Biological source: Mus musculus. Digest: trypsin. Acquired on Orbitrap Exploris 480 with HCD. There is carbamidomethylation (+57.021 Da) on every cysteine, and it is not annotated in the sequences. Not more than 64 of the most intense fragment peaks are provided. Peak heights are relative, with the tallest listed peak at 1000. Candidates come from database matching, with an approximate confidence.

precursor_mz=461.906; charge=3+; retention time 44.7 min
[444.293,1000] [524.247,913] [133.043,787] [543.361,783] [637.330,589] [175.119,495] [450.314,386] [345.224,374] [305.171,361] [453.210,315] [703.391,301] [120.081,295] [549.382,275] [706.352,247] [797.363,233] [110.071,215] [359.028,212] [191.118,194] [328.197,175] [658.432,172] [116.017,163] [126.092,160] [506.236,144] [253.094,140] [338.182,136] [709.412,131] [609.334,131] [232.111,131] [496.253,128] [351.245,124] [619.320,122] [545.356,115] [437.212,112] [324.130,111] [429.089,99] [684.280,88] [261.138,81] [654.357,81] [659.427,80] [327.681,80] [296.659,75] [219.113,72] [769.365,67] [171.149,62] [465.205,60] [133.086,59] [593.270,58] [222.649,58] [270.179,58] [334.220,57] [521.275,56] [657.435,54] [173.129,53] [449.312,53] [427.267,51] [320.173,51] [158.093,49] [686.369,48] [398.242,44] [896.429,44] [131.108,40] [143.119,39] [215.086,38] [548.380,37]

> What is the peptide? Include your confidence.
SLHDALCVVK[+86.0004]R - high

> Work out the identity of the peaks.
110.071 → imm H
133.043 → imm C(cam)
158.093 → y1-NH3+
173.129 → a2+
175.119 → y1+
320.173 → b3-H2O+
324.130 → HDA internal
338.182 → b3+
437.212 → LHDA internal
453.210 → b4+
496.253 → a5+
506.236 → b5-H2O+
524.247 → b5+
609.334 → a6+
619.320 → b6-H2O+
637.330 → b6+
769.365 → a7+
797.363 → b7+
896.429 → b8+

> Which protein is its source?
T-complex protein 1 subunit alpha (Tcp1, P11983), residues 391 to 401; number of other genes with the same peptide: 1.

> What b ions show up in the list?
b3, b4, b5, b6, b7 and b8.

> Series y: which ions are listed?
y1.